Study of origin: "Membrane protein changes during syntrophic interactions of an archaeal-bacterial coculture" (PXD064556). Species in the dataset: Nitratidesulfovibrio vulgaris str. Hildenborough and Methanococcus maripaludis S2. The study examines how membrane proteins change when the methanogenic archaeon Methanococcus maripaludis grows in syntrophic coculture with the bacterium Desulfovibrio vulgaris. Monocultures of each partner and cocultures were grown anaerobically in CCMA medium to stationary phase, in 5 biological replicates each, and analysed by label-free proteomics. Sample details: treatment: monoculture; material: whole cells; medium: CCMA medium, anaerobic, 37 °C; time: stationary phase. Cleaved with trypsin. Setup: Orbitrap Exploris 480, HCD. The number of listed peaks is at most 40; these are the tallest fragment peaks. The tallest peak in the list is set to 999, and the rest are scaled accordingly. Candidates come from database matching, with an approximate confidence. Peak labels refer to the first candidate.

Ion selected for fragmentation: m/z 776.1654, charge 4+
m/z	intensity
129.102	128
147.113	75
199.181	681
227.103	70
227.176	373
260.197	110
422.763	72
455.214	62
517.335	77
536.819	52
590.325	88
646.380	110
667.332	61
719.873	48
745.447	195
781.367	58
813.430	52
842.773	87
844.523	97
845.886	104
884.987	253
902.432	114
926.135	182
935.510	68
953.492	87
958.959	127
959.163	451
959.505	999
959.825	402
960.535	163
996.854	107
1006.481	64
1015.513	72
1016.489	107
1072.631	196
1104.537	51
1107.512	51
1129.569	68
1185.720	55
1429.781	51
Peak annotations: [(147.113, "y1"), (260.197, "y2"), (517.335, "y4"), (646.380, "y5"), (745.447, "y6"), (844.523, "y7"), (422.763, "y7 2+"), (1072.631, "y9"), (536.819, "y9 2+"), (1185.720, "y10"), (1429.781, "y12"), (884.987, "y15 2+"), (590.325, "y15 3+"), (935.510, "y16 2+"), (842.773, "y21 3+"), (926.135, "y23 3+"), (959.163, "y24 3+"), (996.854, "y25 3+"), (227.176, "b2"), (1104.537, "b9"), (1015.513, "b17 2+"), (1129.569, "b19 2+"), (129.102, "y1-H2O"), (199.181, "a2"), (227.103, "int. PE"), (455.214, "int. PEID"), (959.505, "y24 3+ isotope")]
Putative peptide: IIVSYHDFEKTPEIDELIDVVEKELK
Certainty: 99%
Modifications: none; Formula: C142H225N31O46; Precursor error: +3.4 ppm; Bond coverage: 16 of 25; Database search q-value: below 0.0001